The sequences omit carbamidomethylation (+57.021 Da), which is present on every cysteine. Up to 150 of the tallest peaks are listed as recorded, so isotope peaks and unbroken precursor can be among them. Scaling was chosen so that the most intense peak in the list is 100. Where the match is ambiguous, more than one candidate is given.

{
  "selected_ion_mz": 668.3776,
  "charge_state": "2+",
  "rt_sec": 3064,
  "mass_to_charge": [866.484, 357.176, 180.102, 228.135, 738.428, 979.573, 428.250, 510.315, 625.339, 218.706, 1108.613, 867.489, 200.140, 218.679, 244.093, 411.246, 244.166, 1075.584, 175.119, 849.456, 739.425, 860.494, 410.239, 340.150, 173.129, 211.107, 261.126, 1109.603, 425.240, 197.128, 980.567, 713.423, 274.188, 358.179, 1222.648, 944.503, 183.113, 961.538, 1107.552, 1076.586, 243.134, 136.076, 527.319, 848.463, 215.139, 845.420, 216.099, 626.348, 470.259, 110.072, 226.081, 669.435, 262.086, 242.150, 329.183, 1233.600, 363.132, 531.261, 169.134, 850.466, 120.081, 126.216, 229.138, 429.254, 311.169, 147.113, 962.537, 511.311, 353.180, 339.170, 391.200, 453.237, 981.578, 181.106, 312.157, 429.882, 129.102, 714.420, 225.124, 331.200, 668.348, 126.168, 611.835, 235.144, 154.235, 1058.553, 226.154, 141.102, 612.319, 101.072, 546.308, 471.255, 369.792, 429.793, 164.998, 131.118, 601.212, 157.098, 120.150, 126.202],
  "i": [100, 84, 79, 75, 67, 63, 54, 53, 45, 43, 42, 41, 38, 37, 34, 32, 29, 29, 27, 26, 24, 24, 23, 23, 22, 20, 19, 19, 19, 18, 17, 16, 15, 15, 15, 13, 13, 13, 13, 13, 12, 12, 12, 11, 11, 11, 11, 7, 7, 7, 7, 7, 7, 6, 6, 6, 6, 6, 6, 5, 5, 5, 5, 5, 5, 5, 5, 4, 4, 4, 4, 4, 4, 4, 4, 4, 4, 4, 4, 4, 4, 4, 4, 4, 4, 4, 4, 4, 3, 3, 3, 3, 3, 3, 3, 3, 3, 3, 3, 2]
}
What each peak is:
- 175.119: y1 +R
- 274.188: y2 +V
- 411.246: y3 +H
- 510.315: y4 +V
- 625.339: y5 +D
- 738.428: y6 +L
- 866.484: y7 +Q
- 979.573: y8 +L
- 1108.613: y9 +E
- 1222.648: y10 +N
- 611.835: y10++
- 228.135: b2 +IN
- 357.176: b3 +E
- 470.259: b4 +L
- 849.456: y7-NH3
- 211.107: b2-NH3
- 339.170: b3-H2O
- 340.150: b3-NH3
- 453.237: b4-NH3
- 200.140: a2
- 329.183: a3
- 215.139: internal-EL-CO
- 216.099: internal-NE-CO
- 225.124: internal-EL-H2O
- 226.081: internal-NE-H2O
- 242.150: internal-LQ
- 243.134: internal-EL
- 244.093: internal-NE
- 101.072: immonium Q
- 110.072: immonium H
- 229.138: b2 isotope
- 358.179: b3 isotope
- 626.348: y5 isotope
- 739.425: y6 isotope
- 850.466: y7-NH3 isotope
- 867.489: y7 isotope
Peptide: INELQLDVHVR [90%]
Mods: none
Elemental formula: C58H98N18O18
Theoretical neutral mass: 1334.7306 Da
Mass error: +7.5 ppm
Matched intensity: 56%
From protein: Stretchin-Mlck, isoform R (Strn-Mlck, A1ZA73)
Location: 1359-1369
Protein's organism: Drosophila melanogaster
Further peaks fit a co-eluting peptide: IM[+15.9949]NTFSVVPSPK [z=2] - y1 147.113, y2 244.166, b2 261.126, y3 331.200, y4 428.250, y5 527.319, y7 713.423, y8 860.494, y9 961.538, y10 1075.584

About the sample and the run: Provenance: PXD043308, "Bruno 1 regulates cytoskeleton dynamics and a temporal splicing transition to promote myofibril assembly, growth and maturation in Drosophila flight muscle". This one is from Drosophila melanogaster. Sample details: material: flight muscle. Cleavage enzyme: trypsin. Instrument used: Q Exactive HF. Fragmentation used: HCD.